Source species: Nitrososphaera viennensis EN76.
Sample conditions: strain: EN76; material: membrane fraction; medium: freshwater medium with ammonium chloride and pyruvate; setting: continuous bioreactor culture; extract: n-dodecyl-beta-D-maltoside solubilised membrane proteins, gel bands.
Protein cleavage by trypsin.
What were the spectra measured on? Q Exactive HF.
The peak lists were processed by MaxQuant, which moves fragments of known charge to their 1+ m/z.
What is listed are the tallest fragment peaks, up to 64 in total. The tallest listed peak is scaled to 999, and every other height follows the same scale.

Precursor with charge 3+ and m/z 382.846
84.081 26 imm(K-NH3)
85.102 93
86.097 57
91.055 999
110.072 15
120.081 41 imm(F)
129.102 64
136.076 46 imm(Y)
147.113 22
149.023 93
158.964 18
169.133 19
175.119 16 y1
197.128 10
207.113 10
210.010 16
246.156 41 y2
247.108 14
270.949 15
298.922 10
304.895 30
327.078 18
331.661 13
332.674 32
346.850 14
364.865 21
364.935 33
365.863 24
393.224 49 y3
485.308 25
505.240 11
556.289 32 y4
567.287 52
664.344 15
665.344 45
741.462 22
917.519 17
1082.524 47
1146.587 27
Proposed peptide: M(ox)GEKEYFAR
Chance of being right: 90%
Mods: oxidation on M1; Chemical formula: C50H75N13O16S; Theoretical neutral mass: 1145.5175 Da; Bonds covered: 4 of 8; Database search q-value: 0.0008; Protein: Zinc-ribbon domain-containing protein (NVIE_022600, A0A060HTV1); Protein positions: 41-49; Organism: Nitrososphaera viennensis; Observed mass: 1145.516 Da; Residues whose order the peaks leave open: M1-E5